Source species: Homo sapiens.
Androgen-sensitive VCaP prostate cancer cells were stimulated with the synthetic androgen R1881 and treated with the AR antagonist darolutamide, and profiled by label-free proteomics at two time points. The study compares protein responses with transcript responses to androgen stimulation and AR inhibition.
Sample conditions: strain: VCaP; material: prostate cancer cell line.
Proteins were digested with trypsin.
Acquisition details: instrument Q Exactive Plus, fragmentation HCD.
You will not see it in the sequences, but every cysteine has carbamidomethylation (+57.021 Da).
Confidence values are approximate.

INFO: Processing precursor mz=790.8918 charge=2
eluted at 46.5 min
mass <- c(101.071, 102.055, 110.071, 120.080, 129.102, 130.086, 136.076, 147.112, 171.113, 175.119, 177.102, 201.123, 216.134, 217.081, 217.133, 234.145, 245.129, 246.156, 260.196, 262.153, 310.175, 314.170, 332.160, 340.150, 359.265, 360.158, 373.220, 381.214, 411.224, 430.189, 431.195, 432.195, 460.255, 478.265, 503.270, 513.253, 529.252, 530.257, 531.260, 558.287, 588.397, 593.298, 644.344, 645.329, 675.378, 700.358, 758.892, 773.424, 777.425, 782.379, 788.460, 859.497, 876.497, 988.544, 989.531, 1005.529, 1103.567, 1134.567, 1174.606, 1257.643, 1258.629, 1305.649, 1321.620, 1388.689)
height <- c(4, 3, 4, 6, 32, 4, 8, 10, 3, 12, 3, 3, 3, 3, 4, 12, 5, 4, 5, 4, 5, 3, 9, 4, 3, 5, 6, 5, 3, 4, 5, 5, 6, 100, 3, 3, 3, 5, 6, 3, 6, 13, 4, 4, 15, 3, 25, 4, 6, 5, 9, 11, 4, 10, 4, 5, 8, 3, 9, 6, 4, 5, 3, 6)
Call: KM[Oxidation]MADEALGSGLVSR [80%]; else KMM[Oxidation]ADEALGSGLVSR [15%]
Same sequence; the site is what is uncertain.
Protein match: Delta(3,5)-Delta(2,4)-dienoyl-CoA isomerase, mitochondrial (ECH1, Q13011) | Protein positions: 231-245
Labelled peaks (top candidate): immonium E at 102.06, y1 at 175.12, y2 at 262.15, y7 at 675.38, precursor-CH4SO(2+) at 758.89, precursor-NH3(2+) at 782.38, y8 at 788.46, y9 at 859.50, y10 at 988.54, y11 at 1103.57, y12 at 1174.61, y13 at 1305.65, y14-CH4SO at 1388.69